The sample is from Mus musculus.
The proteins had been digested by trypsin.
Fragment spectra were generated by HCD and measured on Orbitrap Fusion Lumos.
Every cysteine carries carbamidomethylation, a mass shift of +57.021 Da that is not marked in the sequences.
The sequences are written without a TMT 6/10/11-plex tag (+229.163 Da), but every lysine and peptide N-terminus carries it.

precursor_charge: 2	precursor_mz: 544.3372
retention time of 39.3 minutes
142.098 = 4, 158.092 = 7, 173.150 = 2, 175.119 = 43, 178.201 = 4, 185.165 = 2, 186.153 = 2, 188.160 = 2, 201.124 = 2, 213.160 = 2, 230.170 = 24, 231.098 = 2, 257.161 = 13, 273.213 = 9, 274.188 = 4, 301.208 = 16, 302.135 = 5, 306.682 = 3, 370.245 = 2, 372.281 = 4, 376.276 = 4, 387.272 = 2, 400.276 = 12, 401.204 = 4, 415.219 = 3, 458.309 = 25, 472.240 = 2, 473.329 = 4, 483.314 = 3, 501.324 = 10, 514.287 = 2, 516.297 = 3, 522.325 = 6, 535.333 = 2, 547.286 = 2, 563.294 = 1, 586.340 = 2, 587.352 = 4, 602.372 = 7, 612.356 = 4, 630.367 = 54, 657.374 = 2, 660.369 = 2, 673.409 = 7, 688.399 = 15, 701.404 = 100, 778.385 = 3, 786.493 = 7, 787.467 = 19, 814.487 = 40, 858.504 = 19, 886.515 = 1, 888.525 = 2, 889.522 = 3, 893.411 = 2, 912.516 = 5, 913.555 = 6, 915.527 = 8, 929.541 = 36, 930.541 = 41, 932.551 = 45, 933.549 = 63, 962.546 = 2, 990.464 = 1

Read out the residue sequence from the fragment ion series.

The precursor m/z of 544.3372 at charge 2+ translates to a neutral mass of 1086.660 Da.

y fragments, read from the C-terminus, starting with one water and one proton (19.018):
y1 175.119: +156.101 = R
y2 274.188: +99.069 = V
y3 387.272: +113.084 = L/I
y4 458.309: +71.037 = A
y5 587.352: +129.043 = E
y6 688.399: +101.047 = T
y7 787.467: +99.068 = V
Intact peptide (MH+) less the final y ion: 300.20 = A with the terminal +229.16

b-ion series, N-terminus onward, starting at 1.007 (a proton):
b1 301.208: +300.201 = A with the terminal +229.16
b2 400.276: +99.068 = V
b3 501.324: +101.048 = T
b4 630.367: +129.043 = E
b5 701.404: +71.037 = A
b6 814.487: +113.083 = L/I
b7 913.555: +99.068 = V
Going from the last b ion to the whole peptide (MH+ minus water): 156.10 = R

Calculated mass 1086.660 Da; matched peptide AVTEAIVR. Note that the steps do not separate L from I.

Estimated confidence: confident
Ion assignments: y1-NH3 = 158.092; y1 = 175.119; internal IV-CO = 185.165; internal VT = 201.124; internal IV = 213.160; whole tag = 230.170; internal TE = 231.098; y2-NH3 = 257.161; a1 = 273.213; y2 = 274.188; b1 = 301.208; internal TEA = 302.135; y3-NH3 = 370.245; a2 = 372.281; y3 = 387.272; b2 = 400.276; internal VTEA = 401.204; internal TEAI = 415.219; y4 = 458.309; a3 = 473.329; b3-H2O = 483.314; b3 = 501.324; precursor-H2O^2+ = 535.333; y5 = 587.352; a4 = 602.372; b4-H2O = 612.356; b4 = 630.367; a5 = 673.409; y6 = 688.399; b5 = 701.404; a6 = 786.493; y7 = 787.467; b6 = 814.487; b7 = 913.555